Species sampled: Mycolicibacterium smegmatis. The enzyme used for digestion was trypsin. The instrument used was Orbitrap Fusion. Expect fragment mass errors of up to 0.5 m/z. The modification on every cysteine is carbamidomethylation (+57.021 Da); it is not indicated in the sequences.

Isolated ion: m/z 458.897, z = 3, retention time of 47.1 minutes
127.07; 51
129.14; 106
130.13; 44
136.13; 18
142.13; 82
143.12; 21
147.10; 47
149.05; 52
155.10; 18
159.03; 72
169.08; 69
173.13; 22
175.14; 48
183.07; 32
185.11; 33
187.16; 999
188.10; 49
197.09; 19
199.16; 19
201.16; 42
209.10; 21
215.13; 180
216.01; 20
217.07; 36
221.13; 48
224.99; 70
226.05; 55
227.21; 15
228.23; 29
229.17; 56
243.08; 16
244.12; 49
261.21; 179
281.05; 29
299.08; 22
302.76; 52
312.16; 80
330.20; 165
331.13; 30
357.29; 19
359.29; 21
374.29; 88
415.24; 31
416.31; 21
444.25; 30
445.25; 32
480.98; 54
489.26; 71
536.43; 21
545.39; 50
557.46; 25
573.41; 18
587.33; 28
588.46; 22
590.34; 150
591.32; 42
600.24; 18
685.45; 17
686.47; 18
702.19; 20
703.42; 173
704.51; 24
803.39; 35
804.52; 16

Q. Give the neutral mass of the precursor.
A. With 1.00728 as the proton mass, (m/z − 1.00728) × 3 = 1373.669 Da.

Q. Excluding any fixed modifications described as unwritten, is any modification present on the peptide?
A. No modifications to list.

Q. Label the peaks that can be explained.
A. y1 +R at 175.14, y7++ at 445.25, y8++ +A at 480.98, y9++ +E at 545.39, b2 +DA at 187.16, b4 +VE at 415.24, b2-H2O at 169.08

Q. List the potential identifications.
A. DAVEAGIDSWRR - 99%

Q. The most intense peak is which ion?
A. That peak, m/z 187.16, is b2: the first 2 residues (DA), charge 1+.

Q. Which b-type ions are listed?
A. b2 and b4.

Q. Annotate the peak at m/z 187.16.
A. m/z 187.16 corresponds to b2, i.e. the first 2 residues (DA), charge 1+.